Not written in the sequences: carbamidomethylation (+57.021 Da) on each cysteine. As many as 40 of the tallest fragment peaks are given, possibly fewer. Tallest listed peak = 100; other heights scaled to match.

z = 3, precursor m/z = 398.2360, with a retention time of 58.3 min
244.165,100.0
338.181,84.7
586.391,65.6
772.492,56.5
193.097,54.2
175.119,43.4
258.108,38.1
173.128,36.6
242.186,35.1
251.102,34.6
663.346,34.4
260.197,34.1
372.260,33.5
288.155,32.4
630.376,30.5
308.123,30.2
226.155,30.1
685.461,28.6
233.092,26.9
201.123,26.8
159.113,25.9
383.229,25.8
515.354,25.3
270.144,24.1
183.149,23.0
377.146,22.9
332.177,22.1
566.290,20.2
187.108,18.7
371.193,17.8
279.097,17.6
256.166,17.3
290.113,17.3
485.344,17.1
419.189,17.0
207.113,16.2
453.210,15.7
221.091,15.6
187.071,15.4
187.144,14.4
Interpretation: ISGYSVTLKPK
How sure: 0.99
Calculated mass: 1191.6863 Da
Cleavages seen: 7 of 10
From protein: Uncharacterized protein (SPO1897, Q5LS72)
Position in protein: 43-53
Protein's organism: Ruegeria pomeroyi
Observed mass: 1191.686 Da
Fragment matches: 244.165: y(2) +PK | 372.260: y(3) +K | 485.344: y(4) +L | 586.391: y(5) +T | 685.461: y(6) +V | 772.492: y(7) +S | 201.123: b(2) +IS | 226.155: y(2)-18 | 173.128: a(2) | 270.144: internal SVT-18 | 288.155: internal SVT | 290.113: internal SGY-18 | 308.123: internal SGY

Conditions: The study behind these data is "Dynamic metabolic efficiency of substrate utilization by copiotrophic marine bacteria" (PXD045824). Species in the dataset: Alteromonas macleodii and Ruegeria pomeroyi DSS-3. Recorded for this sample: strain: DSS-3; material: cells; medium: acetate. Protease for the digest: trypsin. Mass spectrometer used: Orbitrap Fusion.